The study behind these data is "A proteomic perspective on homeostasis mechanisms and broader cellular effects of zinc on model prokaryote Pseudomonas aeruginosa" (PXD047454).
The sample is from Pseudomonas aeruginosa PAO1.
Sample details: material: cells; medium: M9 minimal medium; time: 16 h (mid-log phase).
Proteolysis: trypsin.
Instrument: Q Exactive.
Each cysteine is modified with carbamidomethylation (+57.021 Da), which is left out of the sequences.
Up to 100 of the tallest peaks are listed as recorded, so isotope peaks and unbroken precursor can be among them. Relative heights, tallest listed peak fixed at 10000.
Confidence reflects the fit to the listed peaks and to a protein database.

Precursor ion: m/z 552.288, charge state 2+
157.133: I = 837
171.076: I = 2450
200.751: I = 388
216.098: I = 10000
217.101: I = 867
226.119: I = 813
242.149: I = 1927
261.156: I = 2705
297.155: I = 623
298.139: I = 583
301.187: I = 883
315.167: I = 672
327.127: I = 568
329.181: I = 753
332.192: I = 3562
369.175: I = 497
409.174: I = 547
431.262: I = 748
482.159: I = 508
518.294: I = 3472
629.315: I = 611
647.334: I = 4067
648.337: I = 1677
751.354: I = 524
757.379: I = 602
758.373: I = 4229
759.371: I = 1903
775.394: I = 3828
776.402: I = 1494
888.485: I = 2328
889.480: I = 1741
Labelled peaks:
* 216.098 = b3
* 217.101 = b3 M+1
* 242.149 = int. LQ
* 261.156 = y2
* 301.187 = a4
* 315.167 = y3-NH3
* 329.181 = b4
* 332.192 = y3
* 431.262 = y4
* 518.294 = y5
* 647.334 = y6
* 648.337 = y6 M+1
* 757.379 = y7-H2O
* 758.373 = y7-NH3
* 759.371 = y7-NH3 M+1
* 775.394 = y7
* 776.402 = y7 M+1
* 888.485 = y8
Matches: {"SGALQESVANK": "very strong"}
Matched intensity: 81%
Protein: Methionine--tRNA ligase (metG, Q9HYC7)
Protein positions: 207-217
Neutral mass: 1102.561 Da